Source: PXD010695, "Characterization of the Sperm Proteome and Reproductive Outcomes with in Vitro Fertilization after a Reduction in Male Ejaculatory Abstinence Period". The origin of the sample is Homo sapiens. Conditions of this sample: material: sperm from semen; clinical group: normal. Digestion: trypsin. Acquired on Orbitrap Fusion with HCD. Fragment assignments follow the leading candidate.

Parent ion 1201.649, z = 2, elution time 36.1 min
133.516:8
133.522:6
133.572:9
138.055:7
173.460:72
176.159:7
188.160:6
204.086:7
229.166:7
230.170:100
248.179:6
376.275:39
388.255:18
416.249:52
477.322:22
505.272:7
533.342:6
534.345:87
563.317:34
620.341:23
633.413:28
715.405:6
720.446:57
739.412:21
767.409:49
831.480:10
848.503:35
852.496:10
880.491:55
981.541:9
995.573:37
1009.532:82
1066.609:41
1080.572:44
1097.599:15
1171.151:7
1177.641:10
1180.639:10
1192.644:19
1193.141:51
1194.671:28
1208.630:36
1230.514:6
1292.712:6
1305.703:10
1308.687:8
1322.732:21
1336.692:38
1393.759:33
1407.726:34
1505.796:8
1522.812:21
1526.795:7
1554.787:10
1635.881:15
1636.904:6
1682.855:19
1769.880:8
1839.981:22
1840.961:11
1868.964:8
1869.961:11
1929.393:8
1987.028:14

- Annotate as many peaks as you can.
  376.275  y1 +K(tmt)
477.322  y2 +T
534.345  y3 +G
633.413  y4 +V
720.446  y5 +S
848.503  y6 +Q
995.573  y7 +F
1066.609  y8 +A
1194.671  y9 +Q
1322.732  y10 +Q
1393.759  y11 +A
1522.812  y12 +E
1635.881  y13 +L
1839.981  y15 +GF
1987.028  y16 +F
416.249  b1 +(tmt)-W
563.317  b2 +F
620.341  b3 +G
767.409  b4 +F
880.491  b5 +L
1009.532  b6 +E
1080.572  b7 +A
1208.630  b8 +Q
1336.692  b9 +Q
1407.726  b10 +A
1554.787  b11 +F
1682.855  b12 +Q
1769.880  b13 +S
1868.964  b14 +V
831.480  y6-NH3
1177.641  y9-NH3
1305.703  y10-NH3
1505.796  y12-NH3
388.255  a1
739.412  a4
852.496  a5
981.541  a6
1180.639  a8
1308.687  a9
1526.795  a11
1840.961  a14
1192.644  p-H2O^2+
1193.141  p-NH3^2+
230.170  whole tag
1869.961  b14 M+1

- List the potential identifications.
  (tmt)-WFGFLEAQQAFQSVGTK(tmt) - secure, 99%

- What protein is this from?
  Bifunctional glutamate/proline--tRNA ligase (EPRS1, P07814), residues 150 to 166.